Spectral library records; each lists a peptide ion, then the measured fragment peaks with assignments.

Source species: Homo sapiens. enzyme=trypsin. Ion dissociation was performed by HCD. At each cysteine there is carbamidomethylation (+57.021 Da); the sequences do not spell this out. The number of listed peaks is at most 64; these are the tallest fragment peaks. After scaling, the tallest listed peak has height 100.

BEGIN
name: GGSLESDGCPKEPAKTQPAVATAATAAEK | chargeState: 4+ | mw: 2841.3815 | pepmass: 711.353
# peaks
1102.564|44%
1100.594|100% <y12+>
1053.450|80%
1003.543|20% <y11+>
996.430|31%
990.541|21% <y20++>
973.503|27%
932.504|43% <y10+>
880.491|20%
868.368|33%
845.447|22%
843.746|19%
833.436|83% <y9+>
774.299|17%
762.399|65% <y8+>
717.391|20%
708.341|31%
661.351|43% <y7+>
618.824|19%
590.826|18%
590.315|45% <y6+>
589.333|16%
550.802|18% <y12++>
523.279|17%
519.278|31% <y5+>
460.288|16%
418.229|25% <y4+>
398.202|25% <int. TQPA>
388.145|21%
361.219|19%
347.192|24% <y3+>
315.165|20% <b4+>
297.156|39% <b4-H2O+>
287.171|35% <a4+>
276.155|18% <y2+>
269.161|74%
268.165|24% <int. PAV>
262.151|24%
259.104|18%
258.145|23% <y2-H2O+>
243.133|17%
240.134|24%
230.113|21%
226.155|52%
226.120|17%
215.139|22%
202.082|81% <b3+>
201.123|24%
184.072|38% <b3-H2O+>
175.119|28%
173.128|86%
173.092|18%
169.097|50%
157.061|17%
156.076|16%
155.118|33%
147.113|34% <y1+>
141.102|22%
130.086|22% <y1-NH3+>
129.102|97% <y1-H2O+>
126.091|16%
115.050|18% <b2+>
102.055|20% <imm E>
101.071|18% <imm Q>
END
Est. probability: 99%

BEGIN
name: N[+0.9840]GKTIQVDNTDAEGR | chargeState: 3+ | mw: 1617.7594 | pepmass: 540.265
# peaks
890.409|3%
877.359|12% <y8+>
860.339|13% <y8-NH3+>
859.344|6%
857.441|4% <b8+>
835.362|8%
819.401|7%
800.268|14%
762.349|29% <y7+>
745.316|11% <y7-NH3+>
744.334|3% <y7-H2O+>
706.327|3%
702.292|35%
685.253|3%
648.297|16% <y6+>
643.345|20% <b6+>
633.339|4%
626.319|4% <b6-NH3+>
625.334|3% <b6-H2O+>
587.260|10%
547.249|37% <y5+>
515.283|12% <b5+>
513.231|3%
497.272|4% <b5-H2O+>
495.219|7%
472.234|16%
432.222|35% <y4+>
402.199|8% <b4+>
373.162|4% <y7-NH3++>
361.185|13% <y3+>
322.175|12% <b6++>
308.177|4%
301.153|4% <b3+>
299.666|7%
283.140|8% <b3-H2O+>
279.100|13%
272.173|24%
266.657|3%
262.140|4%
251.104|100%
245.077|4%
244.148|8%
233.093|7%
232.142|24% <y2+>
230.078|8% <int. DN>
215.103|8% <int. VD>
213.161|3%
206.082|3%
191.081|3%
187.145|3%
185.166|12%
183.114|4%
175.119|12% <y1+>
173.056|8% <b2+>
158.093|3% <y1-NH3+>
147.114|3%
146.061|3%
136.077|26%
133.061|8%
129.103|18%
129.066|4%
120.081|7%
102.056|12% <imm E>
101.072|3% <imm Q>
END
Est. probability: 99%

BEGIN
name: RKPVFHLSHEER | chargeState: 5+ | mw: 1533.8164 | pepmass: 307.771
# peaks
770.378|19% <y6+>
657.295|25% <y5+>
570.263|8% <y4+>
545.317|11%
541.328|8%
454.223|13% <y7++>
433.204|23% <y3+>
404.250|5%
385.693|6% <y6++>
383.229|8% <b6++>
382.254|10% <b3+>
378.265|6%
369.232|7%
329.151|17% <y5++>
313.412|5%
304.161|23% <y2+>
303.151|9% <y7+++>
300.702|9%
286.151|8% <y2-H2O+>
285.635|18% <y4++>
285.203|17% <b2+>
285.135|16%
285.000|12%
278.113|12%
269.664|5%
269.413|7%
268.177|19% <b2-NH3+>
268.108|6%
266.989|91%
265.989|30%
264.987|20%
257.139|13%
251.150|17%
246.490|20%
240.182|6%
227.168|13%
227.134|9%
225.098|9%
224.979|25%
223.155|10%
222.977|9%
219.149|6%
207.113|26%
200.139|14%
199.095|6%
197.128|6%
185.165|6%
175.119|27% <y1+>
174.135|7%
169.133|16%
166.061|6%
158.092|6% <y1-NH3+>
157.108|13% <y1-H2O+>
155.127|9%
151.138|6%
137.116|9%
137.103|5%
136.076|40%
129.102|31%
120.081|42% <imm F>
115.087|6%
112.087|18% <imm R-NH3>
110.072|100% <imm H>
102.055|7% <imm E>
END
Est. probability: 99%